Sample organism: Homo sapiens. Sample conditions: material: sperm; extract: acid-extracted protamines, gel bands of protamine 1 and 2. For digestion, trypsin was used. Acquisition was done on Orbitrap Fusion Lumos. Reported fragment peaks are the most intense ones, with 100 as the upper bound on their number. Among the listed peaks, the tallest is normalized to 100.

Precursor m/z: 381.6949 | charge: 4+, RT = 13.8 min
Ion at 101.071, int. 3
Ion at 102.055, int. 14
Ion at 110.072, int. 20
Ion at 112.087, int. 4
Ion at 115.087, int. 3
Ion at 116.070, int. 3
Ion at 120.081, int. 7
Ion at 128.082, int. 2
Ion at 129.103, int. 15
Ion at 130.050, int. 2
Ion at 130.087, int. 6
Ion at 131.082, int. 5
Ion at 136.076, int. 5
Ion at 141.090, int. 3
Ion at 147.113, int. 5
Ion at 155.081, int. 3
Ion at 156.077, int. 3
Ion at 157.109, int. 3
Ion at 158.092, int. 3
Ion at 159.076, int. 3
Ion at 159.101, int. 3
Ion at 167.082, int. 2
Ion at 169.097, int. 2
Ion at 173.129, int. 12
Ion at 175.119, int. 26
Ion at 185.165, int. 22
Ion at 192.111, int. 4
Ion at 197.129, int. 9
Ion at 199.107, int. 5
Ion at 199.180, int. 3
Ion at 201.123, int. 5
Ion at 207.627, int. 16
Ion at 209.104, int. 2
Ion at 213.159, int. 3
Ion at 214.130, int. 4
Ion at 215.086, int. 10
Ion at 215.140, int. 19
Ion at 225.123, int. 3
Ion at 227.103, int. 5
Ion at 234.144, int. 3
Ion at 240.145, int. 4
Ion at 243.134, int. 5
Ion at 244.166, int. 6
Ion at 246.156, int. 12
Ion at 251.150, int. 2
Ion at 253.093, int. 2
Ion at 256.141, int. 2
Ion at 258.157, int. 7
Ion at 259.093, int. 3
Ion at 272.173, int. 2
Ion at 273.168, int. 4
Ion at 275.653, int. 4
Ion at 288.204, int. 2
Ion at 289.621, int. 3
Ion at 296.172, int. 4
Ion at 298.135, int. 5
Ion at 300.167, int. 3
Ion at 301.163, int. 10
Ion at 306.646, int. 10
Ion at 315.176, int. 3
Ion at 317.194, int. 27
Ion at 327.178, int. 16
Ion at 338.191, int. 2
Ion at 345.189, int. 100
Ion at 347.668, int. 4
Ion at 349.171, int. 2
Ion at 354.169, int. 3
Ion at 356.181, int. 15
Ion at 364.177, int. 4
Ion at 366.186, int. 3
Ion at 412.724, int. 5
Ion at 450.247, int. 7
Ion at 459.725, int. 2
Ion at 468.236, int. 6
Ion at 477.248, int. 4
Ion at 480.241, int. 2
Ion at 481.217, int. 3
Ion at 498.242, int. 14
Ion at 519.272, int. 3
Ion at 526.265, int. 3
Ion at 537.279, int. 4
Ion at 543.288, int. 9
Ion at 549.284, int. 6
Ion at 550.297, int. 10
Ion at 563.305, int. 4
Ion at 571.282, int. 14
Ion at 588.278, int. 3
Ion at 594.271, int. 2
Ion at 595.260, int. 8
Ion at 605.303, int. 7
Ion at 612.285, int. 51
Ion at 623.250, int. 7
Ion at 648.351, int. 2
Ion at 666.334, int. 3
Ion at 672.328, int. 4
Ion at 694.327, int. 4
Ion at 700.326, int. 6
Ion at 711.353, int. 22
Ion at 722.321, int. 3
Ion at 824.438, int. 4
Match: RTSPEELVNDHAR - 0.99
Mods: none
Calculated mass: 1522.7488 Da
Precursor error: +1.1 ppm
Bond coverage: 10 of 12
Interpreted peaks:
- Imm-E, 102.055
- Imm-H, 110.072
- Imm-R-NH3, 112.087
- y1-H2O, 157.109
- y1-NH3, 158.092
- y1, 175.119
- internal LV-CO, 185.165
- y3²⁺, 192.111
- internal PE-CO, 199.107
- internal HA, 209.104
- internal LV, 213.159
- internal EL-CO, 215.140
- internal EL-H2O, 225.123
- internal PE, 227.103
- b2-H2O, 240.145
- internal EL, 243.134
- y2, 246.156
- internal DH, 253.093
- b2, 258.157
- internal EE, 259.093
- y5-NH3²⁺, 298.135
- y5²⁺, 306.646
- a3, 317.194
- b3-H2O, 327.178
- b3, 345.189
- y6-NH3²⁺, 347.668
- y6²⁺, 356.181
- y3-NH3, 366.186
- y7²⁺, 412.724
- y8-H2O²⁺, 468.236
- y8²⁺, 477.248
- y4-NH3, 481.217
- y4, 498.242
- a5, 543.288
- b5, 571.282
- y5-H2O, 594.271
- y5-NH3, 595.260
- y5, 612.285
- a6, 672.328
- y6-NH3, 694.327
- b6, 700.326
- y6, 711.353
- y7, 824.438